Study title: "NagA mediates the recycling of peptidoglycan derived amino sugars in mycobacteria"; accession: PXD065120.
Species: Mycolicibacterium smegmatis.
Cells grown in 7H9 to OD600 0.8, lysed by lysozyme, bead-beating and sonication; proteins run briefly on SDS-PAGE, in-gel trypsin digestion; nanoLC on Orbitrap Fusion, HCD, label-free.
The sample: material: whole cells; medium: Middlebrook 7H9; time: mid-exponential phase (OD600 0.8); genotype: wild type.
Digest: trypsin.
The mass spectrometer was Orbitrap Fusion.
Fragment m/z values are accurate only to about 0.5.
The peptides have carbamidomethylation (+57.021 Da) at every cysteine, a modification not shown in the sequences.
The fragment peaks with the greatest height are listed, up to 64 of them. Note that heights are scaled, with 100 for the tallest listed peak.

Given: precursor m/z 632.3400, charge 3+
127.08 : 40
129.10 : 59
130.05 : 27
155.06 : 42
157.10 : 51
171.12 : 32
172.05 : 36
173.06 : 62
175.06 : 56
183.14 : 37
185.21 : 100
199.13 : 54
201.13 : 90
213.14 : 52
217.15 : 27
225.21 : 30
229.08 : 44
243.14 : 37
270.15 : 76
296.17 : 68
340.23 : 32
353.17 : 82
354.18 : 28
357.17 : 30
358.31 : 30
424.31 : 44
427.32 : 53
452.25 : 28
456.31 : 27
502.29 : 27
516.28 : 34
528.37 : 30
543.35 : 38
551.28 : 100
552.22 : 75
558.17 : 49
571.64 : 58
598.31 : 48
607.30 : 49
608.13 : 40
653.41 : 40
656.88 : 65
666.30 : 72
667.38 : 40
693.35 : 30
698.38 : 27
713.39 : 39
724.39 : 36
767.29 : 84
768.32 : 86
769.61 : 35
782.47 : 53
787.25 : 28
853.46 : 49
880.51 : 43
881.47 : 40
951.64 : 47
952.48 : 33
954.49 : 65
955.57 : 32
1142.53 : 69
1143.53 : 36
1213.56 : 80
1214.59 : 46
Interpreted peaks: 175.06 (y1 +R); 516.28 (y4 +VLE); 653.41 (y5 +H); 782.47 (y6 +E); 853.46 (y7 +A); 954.49 (y8 +T); 543.35 (y9++ +M); 1142.53 (y10 +G); 571.64 (y10++); 1213.56 (y11 +A); 607.30 (y11++); 656.88 (y12++ +V); 713.39 (y13++ +L); 528.37 (y15+++ +GV); 201.13 (b2 +EA); 157.10 (y1-H2O); 296.17 (b3-H2O); 353.17 (b4-H2O); 452.25 (b5-H2O); 787.25 (b16-H2O++); 173.06 (a2); 354.18 (b4-H2O isotope); 955.57 (y8 isotope); 1143.53 (y10 isotope); 1214.59 (y11 isotope)
Candidates, best first:
  EALGVLVAGMTAEHVLER - 99%
Modified residues: none; Formula: C82H139N23O26S; Error: -0.0 ppm; Matched intensity: 41%; Backbone bonds with an ion: 13 of 17; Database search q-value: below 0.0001; Source protein: Phosphate acetyltransferase (pta, I7FWZ7); Order not fixed by the main ion series: E1-A2, G4-V5, V15-E17